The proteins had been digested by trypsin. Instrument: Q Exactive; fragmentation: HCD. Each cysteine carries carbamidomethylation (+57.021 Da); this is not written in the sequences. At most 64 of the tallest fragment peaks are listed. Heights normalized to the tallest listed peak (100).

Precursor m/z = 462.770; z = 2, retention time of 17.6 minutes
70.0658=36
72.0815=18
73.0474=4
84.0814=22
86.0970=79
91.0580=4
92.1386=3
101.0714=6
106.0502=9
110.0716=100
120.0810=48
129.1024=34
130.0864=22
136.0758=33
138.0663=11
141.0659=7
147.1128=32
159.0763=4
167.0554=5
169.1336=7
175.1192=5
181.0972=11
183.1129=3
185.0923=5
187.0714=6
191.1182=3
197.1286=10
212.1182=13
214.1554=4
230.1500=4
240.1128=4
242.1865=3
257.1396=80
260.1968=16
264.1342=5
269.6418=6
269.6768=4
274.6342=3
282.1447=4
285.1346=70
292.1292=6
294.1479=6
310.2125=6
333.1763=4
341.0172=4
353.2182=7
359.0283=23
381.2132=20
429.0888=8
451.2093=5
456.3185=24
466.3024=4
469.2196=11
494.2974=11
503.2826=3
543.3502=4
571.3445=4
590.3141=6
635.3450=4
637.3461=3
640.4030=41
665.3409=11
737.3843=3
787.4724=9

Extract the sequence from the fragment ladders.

The precursor at m/z 462.770, charge 2+, has a neutral mass of 923.525 Da.

y ladder, starting at 19.018 for water plus a proton, read from the C-terminus:
y1 147.1128: +128.0950 = K
y2 260.1968: +113.0840 = L/I
y4 456.3185: +196.1217 = perhaps P + V (order unknown)
y5 543.3502: +87.0317 = S
y6 640.4030: +97.0528 = P
y7 787.4724: +147.0694 = F
The gap from the last y ion to the whole peptide (MH+) is 137.06, which corresponds to H

For the b series, read from the N-terminus and start from a proton (1.007):
b2 285.1346: +284.1273 = perhaps F + H (order unknown)
b4 469.2196: +184.0850 = perhaps P + S (order unknown)
b6 665.3409: +196.1213 = perhaps P + V (order unknown)
End of the b ladder to MH+ - H2O: 241.18 = perhaps K + L/I (order unknown)

These steps get as far as HFPS[196.1213 Da]LK, leaving the gaps open. I and L are not distinguished.

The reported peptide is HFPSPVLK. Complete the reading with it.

196.1213 Da is PV, whose residues add up to 196.121.
The whole peptide comes to 923.523 Da, against 923.525 measured.

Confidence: 99%
Peak annotations:
147.1128,y1
260.1968,y2
456.3185,y4
543.3502,y5
640.4030,y6
787.4724,y7
285.1346,b2
469.2196,b4
665.3409,b6
333.1763,b6^2+
129.1024,y1-H2O
130.0864,y1-NH3
242.1865,y2-H2O
451.2093,b4-H2O
274.6342,b5-H2O^2+
257.1396,a2
637.3461,a6
169.1336,int PV-CO
185.0923,int PS
197.1286,int PV
264.1342,int PSP-H2O
282.1447,int PSP
310.2125,int PVL
381.2132,int PSPV
494.2974,int PSPVL
70.0658,P immonium
72.0815,V immonium
84.0814,K-NH3 immonium
86.0970,L/I immonium
110.0716,H immonium
120.0810,F immonium